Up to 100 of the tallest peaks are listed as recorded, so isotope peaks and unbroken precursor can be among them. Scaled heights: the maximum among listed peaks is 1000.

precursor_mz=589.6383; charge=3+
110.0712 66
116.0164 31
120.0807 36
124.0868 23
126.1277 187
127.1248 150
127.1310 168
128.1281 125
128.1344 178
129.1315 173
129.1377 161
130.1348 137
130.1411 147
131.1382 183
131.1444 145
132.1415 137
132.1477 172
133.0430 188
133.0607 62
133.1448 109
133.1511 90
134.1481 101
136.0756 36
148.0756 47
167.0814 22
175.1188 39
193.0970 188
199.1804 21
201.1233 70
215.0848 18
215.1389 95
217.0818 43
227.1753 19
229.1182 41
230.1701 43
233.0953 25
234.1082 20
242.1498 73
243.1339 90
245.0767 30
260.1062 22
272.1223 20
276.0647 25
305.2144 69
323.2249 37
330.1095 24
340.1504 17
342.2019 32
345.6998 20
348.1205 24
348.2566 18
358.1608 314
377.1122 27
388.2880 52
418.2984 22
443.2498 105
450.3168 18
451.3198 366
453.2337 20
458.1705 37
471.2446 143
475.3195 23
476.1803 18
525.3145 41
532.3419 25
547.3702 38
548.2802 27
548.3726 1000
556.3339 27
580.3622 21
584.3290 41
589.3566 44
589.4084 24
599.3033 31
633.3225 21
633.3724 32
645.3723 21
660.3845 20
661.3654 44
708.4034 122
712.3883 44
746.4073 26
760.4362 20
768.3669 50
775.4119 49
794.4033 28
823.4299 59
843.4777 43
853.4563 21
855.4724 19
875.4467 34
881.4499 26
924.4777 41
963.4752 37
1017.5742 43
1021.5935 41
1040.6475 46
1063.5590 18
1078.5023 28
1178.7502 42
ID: LEDIIQMTDC[Carbamidomethyl]PK[TMTpro] [99%]
Calculated monoisotopic mass: 1765.8915 Da; Intensity explained: 75%; Bond coverage: 10 of 11; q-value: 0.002; Residues whose order the peaks leave open: L1-E2
Marked peaks: 548.3726 -> y2, 451.3198 -> y1, 358.1608 -> b3, 133.0430 -> immonium C(cam), 126.1277 -> reporter, 131.1382 -> reporter, 128.1344 -> reporter, 129.1315 -> reporter, 132.1477 -> reporter, 127.1310 -> reporter, 129.1377 -> reporter, 127.1248 -> reporter, 130.1411 -> reporter, 131.1444 -> reporter, 471.2446 -> b4, 130.1348 -> reporter, 132.1415 -> reporter, 128.1281 -> reporter, 708.4034 -> y3, 133.1448 -> reporter, 443.2498 -> a4, 134.1481 -> reporter, 215.1389 -> a2, 243.1339 -> b2, 133.1511 -> reporter, 242.1498 -> internal IQ, 201.1233 -> internal DI-CO, 305.2144 -> tag ion, 823.4299 -> y4, 712.3883 -> b6, 217.0818 -> internal TD, 584.3290 -> b5, 229.1182 -> internal DI, 924.4777 -> y5, 342.2019 -> internal DII, 245.0767 -> internal ED, 556.3339 -> a5, 377.1122 -> internal TDC[Carbamidomethyl], 233.0953 -> internal MT, 276.0647 -> internal DC[Carbamidomethyl], 348.1205 -> internal MTD, 330.1095 -> internal MTD-H2O, 260.1062 -> internal QM, 199.1804 -> internal II-CO, 453.2337 -> b4-H2O, 227.1753 -> internal II, 215.0848 -> internal MT-H2O, 476.1803 -> internal QMTD, 340.1504 -> b3-H2O

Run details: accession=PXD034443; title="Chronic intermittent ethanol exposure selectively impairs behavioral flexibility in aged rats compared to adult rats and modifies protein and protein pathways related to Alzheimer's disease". organism=Rattus norvegicus. Sample details: material: hippocampus; time: young adult (8 weeks old at start); tmt mix: ethanol gavage and water gavage rats; fraction: 15. Digestion: trypsin. Data acquired on Q Exactive HF.